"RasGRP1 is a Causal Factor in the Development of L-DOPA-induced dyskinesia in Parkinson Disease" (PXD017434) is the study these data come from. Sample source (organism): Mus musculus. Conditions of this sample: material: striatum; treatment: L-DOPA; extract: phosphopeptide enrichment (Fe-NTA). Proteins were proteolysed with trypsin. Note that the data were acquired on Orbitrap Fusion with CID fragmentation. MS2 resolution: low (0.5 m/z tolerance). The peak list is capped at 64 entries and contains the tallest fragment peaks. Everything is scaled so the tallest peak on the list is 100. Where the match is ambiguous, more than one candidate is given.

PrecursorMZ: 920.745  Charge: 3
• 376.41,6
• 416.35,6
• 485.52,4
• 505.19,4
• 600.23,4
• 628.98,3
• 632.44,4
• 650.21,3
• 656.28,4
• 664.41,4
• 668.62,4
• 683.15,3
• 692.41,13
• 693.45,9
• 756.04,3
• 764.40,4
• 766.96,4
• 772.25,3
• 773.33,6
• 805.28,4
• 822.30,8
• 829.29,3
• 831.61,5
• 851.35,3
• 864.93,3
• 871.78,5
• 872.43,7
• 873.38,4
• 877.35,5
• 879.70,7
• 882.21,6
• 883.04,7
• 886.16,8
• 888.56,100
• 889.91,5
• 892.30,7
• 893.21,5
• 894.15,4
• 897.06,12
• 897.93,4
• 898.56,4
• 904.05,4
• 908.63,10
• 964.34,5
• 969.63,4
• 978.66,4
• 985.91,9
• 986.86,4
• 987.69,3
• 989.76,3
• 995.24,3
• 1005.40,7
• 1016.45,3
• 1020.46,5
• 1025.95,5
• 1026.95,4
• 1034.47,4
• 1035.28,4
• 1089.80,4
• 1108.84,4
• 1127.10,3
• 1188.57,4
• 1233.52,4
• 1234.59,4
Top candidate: (tmt)-ADSFS(ph)EGDDLSQGHLAEPC(cam)FLR (prob. 70%) / (tmt)-ADS(ph)FSEGDDLSQGHLAEPC(cam)FLR (prob. 30%)
These differ only in where the modification sits.
Protein match: Brain-enriched guanylate kinase-associated protein (Begain, Q68EF6); Protein positions: 481-502; Neutral mass: 2759.213 Da
Fragment matches (best match):
416.35  b2
650.21  b4
664.41  y11(2+)
692.41  y5
764.40  y13(2+)
829.29  b14-H3PO4(2+)
886.16  b15-H3PO4(2+)
888.56  prec-H3PO4(3+)
892.30  y7
893.21  y7 13C
985.91  b17-H3PO4(2+)
1005.40  y8
1020.46  b8-H3PO4
1034.47  b18-H3PO4(2+)
1233.52  b9
1234.59  b9 13C